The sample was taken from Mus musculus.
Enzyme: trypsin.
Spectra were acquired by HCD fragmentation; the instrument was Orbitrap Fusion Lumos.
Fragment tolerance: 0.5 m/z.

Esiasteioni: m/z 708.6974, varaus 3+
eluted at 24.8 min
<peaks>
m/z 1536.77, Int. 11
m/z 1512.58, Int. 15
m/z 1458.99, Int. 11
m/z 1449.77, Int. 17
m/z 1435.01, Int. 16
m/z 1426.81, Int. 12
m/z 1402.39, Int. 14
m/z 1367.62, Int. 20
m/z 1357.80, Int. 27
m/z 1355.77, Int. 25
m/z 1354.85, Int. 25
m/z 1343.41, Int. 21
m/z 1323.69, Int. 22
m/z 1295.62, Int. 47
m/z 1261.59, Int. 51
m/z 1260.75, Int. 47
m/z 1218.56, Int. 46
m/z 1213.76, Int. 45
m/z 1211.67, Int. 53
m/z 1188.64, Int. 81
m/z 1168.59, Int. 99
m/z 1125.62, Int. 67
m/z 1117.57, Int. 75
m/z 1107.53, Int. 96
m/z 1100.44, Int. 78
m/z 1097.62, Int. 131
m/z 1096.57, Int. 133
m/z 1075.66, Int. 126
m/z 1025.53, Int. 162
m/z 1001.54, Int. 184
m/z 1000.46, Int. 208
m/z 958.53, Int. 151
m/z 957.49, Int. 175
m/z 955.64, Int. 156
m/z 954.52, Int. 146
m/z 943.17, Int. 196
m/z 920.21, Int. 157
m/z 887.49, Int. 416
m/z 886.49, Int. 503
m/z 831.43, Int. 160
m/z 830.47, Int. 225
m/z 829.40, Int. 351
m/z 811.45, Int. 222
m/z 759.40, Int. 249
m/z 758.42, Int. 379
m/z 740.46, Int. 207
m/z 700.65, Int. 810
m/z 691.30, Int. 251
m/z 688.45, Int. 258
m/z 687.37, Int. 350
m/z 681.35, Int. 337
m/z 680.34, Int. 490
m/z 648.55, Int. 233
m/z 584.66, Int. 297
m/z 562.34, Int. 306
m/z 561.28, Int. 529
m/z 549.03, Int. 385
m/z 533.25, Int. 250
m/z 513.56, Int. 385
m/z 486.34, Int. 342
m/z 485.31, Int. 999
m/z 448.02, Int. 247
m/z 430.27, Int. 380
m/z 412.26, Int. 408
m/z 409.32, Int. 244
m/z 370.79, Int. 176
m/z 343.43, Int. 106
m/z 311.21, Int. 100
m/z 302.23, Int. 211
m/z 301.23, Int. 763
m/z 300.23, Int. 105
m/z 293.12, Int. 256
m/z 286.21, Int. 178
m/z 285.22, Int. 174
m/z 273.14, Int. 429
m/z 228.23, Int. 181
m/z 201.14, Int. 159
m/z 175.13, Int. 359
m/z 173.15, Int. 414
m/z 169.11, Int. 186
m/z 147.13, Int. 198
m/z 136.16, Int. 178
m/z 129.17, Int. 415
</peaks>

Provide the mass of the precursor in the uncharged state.
The m/z less the proton mass (1.00728), all multiplied by 3, is 2123.070 Da.

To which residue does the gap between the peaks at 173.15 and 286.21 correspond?
The observed gap, 113.06, agrees with the residue mass of leucine or isoleucine (L/I), 113.08.

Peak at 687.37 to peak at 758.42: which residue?
The residue mass of alanine (A) is 71.04, which matches the gap of 71.05.

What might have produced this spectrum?
TALPGRSEAAAAAAGAASDPAAAR
Est. probability: 0.99

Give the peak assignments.
y_1: 175.13
y_5: 485.31
y_7: 687.37
y_8: 758.42
y_9: 829.40
y_10: 886.49
y_11: 957.49
y_21^2: 920.21
b_2: 173.15
b_3: 286.21
b_10: 954.52
b_11: 1025.53
b_11^2: 513.56
b_12: 1096.57
b_12^2: 549.03
b_13^2: 584.66
b_15^2: 648.55
y_2-H2O: 228.23
y_3-NH3: 300.23
y_8-H2O: 740.46
a_5: 412.26
y_9-H2O or b_19-H2O^2: 811.45
y_5 13C: 486.34
y_9 13C: 830.47

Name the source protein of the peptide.
N-alpha-acetyltransferase 30 (Naa30, Q8CES0), residues 144 to 167.